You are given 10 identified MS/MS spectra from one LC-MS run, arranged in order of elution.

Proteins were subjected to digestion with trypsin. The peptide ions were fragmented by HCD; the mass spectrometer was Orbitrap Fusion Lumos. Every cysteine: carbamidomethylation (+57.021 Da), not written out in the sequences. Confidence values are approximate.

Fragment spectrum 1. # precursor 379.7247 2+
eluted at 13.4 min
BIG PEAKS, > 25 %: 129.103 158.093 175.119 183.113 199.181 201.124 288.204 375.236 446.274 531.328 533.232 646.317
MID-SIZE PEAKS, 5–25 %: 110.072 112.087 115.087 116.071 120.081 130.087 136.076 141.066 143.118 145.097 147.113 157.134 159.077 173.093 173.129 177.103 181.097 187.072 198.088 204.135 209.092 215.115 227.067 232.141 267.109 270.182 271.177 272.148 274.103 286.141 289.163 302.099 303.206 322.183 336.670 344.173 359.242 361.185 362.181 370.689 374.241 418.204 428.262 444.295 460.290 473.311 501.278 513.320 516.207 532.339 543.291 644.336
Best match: GEVVAVGK [90%]
Peak annotations:
  129.103 y1-H2O
  130.087 y1-NH3
  147.113 y1
  159.077 a2
  187.072 b2
  204.135 y2
  286.141 b3
  303.206 y3
  374.241 y4
  473.311 y5

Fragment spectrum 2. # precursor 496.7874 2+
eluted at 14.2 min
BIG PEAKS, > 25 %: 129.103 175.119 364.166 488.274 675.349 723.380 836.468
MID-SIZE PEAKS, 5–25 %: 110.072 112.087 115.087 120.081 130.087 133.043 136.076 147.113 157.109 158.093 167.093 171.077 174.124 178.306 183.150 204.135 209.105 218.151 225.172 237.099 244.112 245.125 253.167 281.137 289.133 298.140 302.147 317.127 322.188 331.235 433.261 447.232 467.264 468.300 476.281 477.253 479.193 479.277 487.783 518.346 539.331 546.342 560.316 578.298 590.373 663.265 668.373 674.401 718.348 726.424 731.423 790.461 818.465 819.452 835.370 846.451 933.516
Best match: RIYLQGSR [99%]
Peak annotations:
  112.087 Imm-R-NH3
  136.076 Imm-Y
  157.109 y1-H2O
  158.093 y1-NH3
  175.119 y1
  245.125 y2-NH3
  253.167 b2-NH3
  302.147 y3-NH3
  433.261 b3
  447.232 y4
  487.783 prec-H2O(2+)
  488.274 prec-NH3(2+)
  518.346 a4
  546.342 b4
  560.316 y5
  674.401 b5
  723.380 y6
  731.423 b6
  836.468 y7

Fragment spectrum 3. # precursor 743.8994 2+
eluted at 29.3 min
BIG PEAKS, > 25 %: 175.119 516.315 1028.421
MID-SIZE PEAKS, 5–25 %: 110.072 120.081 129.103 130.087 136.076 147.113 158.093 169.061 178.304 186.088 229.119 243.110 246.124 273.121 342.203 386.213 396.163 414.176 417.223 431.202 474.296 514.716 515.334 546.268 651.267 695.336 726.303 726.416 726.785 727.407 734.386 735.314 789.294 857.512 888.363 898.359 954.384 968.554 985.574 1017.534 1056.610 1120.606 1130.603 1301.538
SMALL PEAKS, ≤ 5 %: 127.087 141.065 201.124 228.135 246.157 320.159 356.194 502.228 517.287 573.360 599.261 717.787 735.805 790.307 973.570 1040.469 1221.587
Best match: STGGQAQIGNVDLVK [90%]
Peak annotations:
  129.103 y1-H2O
  130.087 y1-NH3
  147.113 y1
  474.296 y4
  502.228 b6
  573.360 y5
  726.416 y7-H2O
  727.407 y7-NH3
  857.512 y8
  968.554 y9-NH3
  985.574 y9
  1056.610 y10

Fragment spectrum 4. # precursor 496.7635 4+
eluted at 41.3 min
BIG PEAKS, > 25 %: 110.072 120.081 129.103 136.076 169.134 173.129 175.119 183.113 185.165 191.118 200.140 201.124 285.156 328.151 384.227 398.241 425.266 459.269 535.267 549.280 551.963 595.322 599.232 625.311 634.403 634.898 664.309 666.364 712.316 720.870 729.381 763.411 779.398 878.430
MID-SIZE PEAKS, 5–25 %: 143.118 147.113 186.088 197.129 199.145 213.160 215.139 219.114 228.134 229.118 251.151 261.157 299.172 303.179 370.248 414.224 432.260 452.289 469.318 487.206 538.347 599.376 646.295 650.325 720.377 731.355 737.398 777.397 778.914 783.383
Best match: HIEINGDNLKDYLGVQR [90%]
Peak annotations:
  110.072 Imm-H
  136.076 Imm-Y
  175.119 y1
  251.151 b2
  303.179 y2
  459.269 y4
  625.311 b11(2+)
  783.383 b14-NH3(2+)

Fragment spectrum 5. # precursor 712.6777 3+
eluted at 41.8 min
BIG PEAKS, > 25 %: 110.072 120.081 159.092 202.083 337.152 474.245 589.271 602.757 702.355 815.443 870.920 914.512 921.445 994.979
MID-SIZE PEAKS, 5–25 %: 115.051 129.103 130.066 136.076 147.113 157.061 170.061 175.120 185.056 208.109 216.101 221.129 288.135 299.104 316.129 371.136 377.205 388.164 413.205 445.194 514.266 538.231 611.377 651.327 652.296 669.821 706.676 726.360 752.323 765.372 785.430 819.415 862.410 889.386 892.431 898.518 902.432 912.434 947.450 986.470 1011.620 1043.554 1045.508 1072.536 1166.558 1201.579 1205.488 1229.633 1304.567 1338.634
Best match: QPQAESEHWDILIDGNQR [90%]
Peak annotations:
  110.072 Imm-H
  159.092 Imm-W
  175.120 y1
  208.109 b2-H2O
  337.152 b3-NH3
  445.194 b8-H2O(2+)
  474.245 y4
  538.231 b9-H2O(2+)
  589.271 y5
  652.296 b11-H2O(2+)
  702.355 y6
  706.676 prec-H2O(3+)
  752.323 b7-H2O
  765.372 b13-H2O(2+)
  815.443 y7
  889.386 b8-H2O
  947.450 y16-NH3(2+)
  1043.554 y9
  1229.633 y10
  1304.567 b11-NH3

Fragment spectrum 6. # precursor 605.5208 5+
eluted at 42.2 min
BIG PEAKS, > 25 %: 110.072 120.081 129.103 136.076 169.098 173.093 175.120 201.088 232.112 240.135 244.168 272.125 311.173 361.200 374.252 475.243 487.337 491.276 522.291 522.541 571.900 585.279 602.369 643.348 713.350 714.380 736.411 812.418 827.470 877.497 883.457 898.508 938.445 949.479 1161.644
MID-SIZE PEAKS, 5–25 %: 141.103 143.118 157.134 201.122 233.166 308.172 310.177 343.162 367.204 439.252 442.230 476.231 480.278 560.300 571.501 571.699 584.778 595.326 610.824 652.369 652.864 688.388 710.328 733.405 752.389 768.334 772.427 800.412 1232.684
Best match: VAHECILDIRPLKEETGISEMDIAKR [90%]
Peak annotations:
  110.072 Imm-H
  143.118 a2
  175.120 y1
  244.168 y4(2+)
  308.172 b3
  367.204 y6(2+)
  374.252 y3
  475.243 y8(2+)
  487.337 y4
  560.300 y10(2+)
  571.501 y24(5+)
  571.699 y24(5+)+i
  571.900 y24(5+)+2i
  602.369 y5
  610.824 y11(2+)
  710.328 b6
  733.405 y6
  938.445 b8
  949.479 y8

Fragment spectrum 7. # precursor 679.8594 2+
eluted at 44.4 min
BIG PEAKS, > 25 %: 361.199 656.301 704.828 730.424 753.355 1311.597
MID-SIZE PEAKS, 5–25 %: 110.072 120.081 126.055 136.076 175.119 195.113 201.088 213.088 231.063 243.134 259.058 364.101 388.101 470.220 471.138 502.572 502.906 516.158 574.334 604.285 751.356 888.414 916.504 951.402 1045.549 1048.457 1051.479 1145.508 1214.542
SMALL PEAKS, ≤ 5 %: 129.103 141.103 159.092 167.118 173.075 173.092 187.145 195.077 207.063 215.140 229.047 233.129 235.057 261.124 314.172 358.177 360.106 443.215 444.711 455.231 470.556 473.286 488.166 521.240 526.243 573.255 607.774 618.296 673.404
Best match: EALEWGVTGAGLR [90%]
Peak annotations:
  159.092 Imm-W
  173.092 a2
  175.119 y1
  201.088 b2
  314.172 b3
  443.215 b4
  473.286 y5
  574.334 y6
  673.404 y7
  730.424 y8
  916.504 y9
  1045.549 y10

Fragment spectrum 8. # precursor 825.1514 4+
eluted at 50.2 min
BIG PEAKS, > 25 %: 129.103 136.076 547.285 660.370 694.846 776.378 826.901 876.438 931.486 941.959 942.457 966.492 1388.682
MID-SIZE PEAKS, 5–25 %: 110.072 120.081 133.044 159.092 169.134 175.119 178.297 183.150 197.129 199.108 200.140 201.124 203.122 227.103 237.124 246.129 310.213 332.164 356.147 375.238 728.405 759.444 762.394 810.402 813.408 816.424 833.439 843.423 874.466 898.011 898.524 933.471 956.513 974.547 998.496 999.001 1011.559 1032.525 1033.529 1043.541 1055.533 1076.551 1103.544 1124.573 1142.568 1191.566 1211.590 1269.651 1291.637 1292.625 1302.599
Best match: VKAEQAGEELSCIMVTYPSTHGVYEETIR [99%]
Peak annotations:
  110.072 Imm-H
  133.044 Imm-C(cam)
  136.076 Imm-Y
  175.119 y1
  201.124 int(LS)
  332.164 int(MVT)
  694.846 y12(2+)
  776.378 y13(2+)
  810.402 y6
  813.408 b8
  826.901 y14(2+)
  876.438 y15(2+)
  941.959 y16(2+)
  942.457 b9
  966.492 y8
  998.496 y17(2+)
  999.001 y17(2+)+i
  1055.533 b10
  1103.544 y9
  1124.573 b11-H2O
  1142.568 b11
  1291.637 y11
  1302.599 b12
  1388.682 y12
Looks chimeric with: AKPVLLEPIM[+15.9949]KVEVETPEENTGDVIGDLSR (4+), giving b2 200.140, y3 375.238, y5 547.285, y6 660.370, y8 874.466, y9 931.486

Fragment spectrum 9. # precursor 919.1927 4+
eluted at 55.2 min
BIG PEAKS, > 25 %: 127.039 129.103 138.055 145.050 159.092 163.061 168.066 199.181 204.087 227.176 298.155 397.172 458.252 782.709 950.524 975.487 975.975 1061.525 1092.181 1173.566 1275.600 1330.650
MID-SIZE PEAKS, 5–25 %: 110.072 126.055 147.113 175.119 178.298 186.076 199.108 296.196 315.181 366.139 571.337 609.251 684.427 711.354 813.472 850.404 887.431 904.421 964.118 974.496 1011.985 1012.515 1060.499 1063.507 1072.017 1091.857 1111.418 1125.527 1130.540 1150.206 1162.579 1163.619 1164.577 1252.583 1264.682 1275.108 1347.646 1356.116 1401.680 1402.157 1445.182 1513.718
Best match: IISSPTWSGLEDEHVSYNACYTNVHELIPWR [90%]
Peak annotations:
  110.072 Imm-H
  159.092 Imm-W
  175.119 y1
  199.181 a2
  227.176 b2
  296.196 b3-H2O
  458.252 y3
  571.337 y4
  684.427 y5
  813.472 y6
  950.524 y7
  1011.985 y16(2+)
  1061.525 y17(2+)
  1091.857 y27(3+)
  1163.619 y9
  1264.682 y10
  1445.182 y24(2+)

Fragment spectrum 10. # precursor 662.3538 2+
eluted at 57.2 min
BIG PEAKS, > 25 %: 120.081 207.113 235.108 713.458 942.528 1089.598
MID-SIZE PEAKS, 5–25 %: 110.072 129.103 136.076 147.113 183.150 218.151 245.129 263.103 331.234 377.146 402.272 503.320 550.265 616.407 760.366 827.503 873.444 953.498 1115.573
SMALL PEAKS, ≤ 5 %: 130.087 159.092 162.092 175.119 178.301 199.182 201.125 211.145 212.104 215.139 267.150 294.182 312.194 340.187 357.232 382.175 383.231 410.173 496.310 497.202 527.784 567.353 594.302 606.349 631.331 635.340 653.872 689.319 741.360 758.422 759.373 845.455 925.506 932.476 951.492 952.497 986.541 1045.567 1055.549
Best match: SFFDNPLTALAK [99%]
Peak annotations:
  120.081 Imm-F
  129.103 y1-H2O
  130.087 y1-NH3
  147.113 y1
  183.150 int(PL-CO)
  201.125 y2-NH3
  207.113 a2
  211.145 int(PL)
  212.104 int(NP)
  215.139 int(LT)
  218.151 y2
  235.108 b2
  263.103 int(FD)
  294.182 int(PLT-H2O)
  312.194 int(PLT)
  331.234 y3
  357.232 y7(2+)
  377.146 int(FDN)
  382.175 b3
  383.231 int(PLTA)
  402.272 y4
  410.173 int(FFD)
  497.202 b4
  503.320 y5
  567.353 int(PLTALA)
  616.407 y6
  713.458 y7
  827.503 y8
  925.506 y9-NH3
  942.528 y9
  1089.598 y10